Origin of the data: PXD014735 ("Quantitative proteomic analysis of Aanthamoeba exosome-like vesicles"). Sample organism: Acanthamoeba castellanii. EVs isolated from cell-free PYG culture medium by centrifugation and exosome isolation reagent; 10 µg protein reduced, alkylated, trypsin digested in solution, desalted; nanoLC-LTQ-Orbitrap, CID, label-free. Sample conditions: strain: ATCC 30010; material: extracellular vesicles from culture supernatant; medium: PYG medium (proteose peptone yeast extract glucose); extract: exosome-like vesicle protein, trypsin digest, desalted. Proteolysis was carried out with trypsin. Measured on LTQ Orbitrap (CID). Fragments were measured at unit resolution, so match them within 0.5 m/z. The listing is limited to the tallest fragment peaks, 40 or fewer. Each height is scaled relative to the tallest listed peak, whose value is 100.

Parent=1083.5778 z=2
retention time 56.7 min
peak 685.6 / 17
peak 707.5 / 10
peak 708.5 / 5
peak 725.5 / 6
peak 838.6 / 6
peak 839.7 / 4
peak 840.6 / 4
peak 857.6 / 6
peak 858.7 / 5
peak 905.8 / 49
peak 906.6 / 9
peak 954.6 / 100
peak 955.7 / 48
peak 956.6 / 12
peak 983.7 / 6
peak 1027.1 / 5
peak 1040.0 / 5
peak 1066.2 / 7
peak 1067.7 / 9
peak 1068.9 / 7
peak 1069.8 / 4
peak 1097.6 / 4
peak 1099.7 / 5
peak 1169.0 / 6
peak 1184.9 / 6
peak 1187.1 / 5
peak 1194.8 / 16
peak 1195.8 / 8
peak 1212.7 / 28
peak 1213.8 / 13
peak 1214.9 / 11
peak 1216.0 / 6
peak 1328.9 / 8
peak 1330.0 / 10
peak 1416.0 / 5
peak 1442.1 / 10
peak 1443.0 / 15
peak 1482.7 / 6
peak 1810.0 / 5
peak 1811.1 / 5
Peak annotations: y6 at 685.6, y8 at 857.6, y9 at 954.6, y10 at 1067.7, y12 at 1328.9, y13 at 1442.1, y17 at 1810.0, y17^2 at 905.8, y19^2 at 983.7, b8 at 725.5, b9 at 838.6, b11 at 1099.7, b12 at 1212.7, b8-18 at 707.5, b12-18 at 1194.8, y9 13C at 955.7, y10 13C at 1068.9, b12 13C at 1213.8, y17 13C at 1811.1
Candidate: EAGVPDGVINFIPGDPQLVTK
P(correct): 90%
Next best: n/a
PTMs: none | Elemental formula: C98H156N24O31 | Explained intensity: 71% | From protein: Multifunctional fusion protein (ACA1_224360, L8GT08) | Protein positions: 249-269 | Species: Acanthamoeba castellanii | Measured neutral mass: 2165.141 Da | Order not shown by the fragments: E1-A2, G3-V4, P5-V8, N10-F11, G14-D15, P16-K21